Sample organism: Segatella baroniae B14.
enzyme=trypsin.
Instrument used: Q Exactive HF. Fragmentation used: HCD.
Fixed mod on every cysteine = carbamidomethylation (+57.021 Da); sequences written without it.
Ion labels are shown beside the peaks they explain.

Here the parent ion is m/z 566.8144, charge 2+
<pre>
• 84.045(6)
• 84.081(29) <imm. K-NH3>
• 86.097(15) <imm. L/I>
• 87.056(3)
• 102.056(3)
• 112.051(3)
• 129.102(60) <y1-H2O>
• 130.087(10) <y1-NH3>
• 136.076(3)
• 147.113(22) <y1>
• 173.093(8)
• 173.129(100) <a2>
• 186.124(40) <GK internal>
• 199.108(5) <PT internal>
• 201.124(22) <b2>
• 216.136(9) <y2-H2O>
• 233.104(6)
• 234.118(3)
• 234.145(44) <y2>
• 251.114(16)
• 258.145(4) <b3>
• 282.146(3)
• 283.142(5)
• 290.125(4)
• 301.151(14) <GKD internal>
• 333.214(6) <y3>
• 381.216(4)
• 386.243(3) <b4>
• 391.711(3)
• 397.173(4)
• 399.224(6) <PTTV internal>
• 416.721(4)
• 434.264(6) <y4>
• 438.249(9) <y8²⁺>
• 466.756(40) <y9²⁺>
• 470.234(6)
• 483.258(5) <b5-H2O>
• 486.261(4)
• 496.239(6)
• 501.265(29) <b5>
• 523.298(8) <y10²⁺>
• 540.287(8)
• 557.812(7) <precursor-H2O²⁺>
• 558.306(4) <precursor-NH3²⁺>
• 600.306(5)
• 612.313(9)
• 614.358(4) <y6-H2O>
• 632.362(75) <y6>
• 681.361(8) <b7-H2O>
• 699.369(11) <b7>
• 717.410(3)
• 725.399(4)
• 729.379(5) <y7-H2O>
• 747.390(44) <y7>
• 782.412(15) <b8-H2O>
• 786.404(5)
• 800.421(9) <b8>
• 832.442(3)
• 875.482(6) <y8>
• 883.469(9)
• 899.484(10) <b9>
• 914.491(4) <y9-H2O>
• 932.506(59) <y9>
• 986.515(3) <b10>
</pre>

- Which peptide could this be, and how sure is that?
  1. SLGKDPTTVSK (confidence 99%)

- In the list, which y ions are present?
  y1, y2, y3, y4, y6, y7, y8, y9 and y10.

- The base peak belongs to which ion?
  m/z 173.129 = a2; the first 2 residues (SL), charge 1+, minus CO.

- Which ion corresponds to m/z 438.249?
  The ion y8²⁺ accounts for m/z 438.249: the last 8 residues (KDPTTVSK), charge 2+.